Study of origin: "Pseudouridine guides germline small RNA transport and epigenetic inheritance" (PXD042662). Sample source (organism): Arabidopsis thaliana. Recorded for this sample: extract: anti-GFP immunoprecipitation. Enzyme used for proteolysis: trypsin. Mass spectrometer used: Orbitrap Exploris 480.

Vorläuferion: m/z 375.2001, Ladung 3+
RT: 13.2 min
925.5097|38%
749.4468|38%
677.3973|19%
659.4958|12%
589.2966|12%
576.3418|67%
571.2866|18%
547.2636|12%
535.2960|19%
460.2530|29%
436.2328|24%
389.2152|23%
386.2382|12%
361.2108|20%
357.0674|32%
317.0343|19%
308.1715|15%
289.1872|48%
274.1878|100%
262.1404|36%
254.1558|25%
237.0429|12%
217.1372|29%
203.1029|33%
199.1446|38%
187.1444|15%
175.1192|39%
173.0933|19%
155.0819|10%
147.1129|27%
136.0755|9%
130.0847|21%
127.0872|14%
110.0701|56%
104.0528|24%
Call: GLHAGVEADVR (prob. 99%)
Modifications: none
Chemical formula: C47H78N16O16
Monoisotopic mass: 1122.5782 Da
Mass error: +0.3 ppm
Matched intensity: 35%
Bond coverage: 7 of 10
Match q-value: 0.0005
Order not fixed by the main ion series: G1-H3, A4-G5
Assignments: 110.0701: imm(H); 175.1192: y1; 274.1878: y2; 308.1715: b3; 389.2152: y3; 436.2328: b5; 460.2530: y4; 535.2960: b6; 571.2866: y5-H2O; 589.2966: y5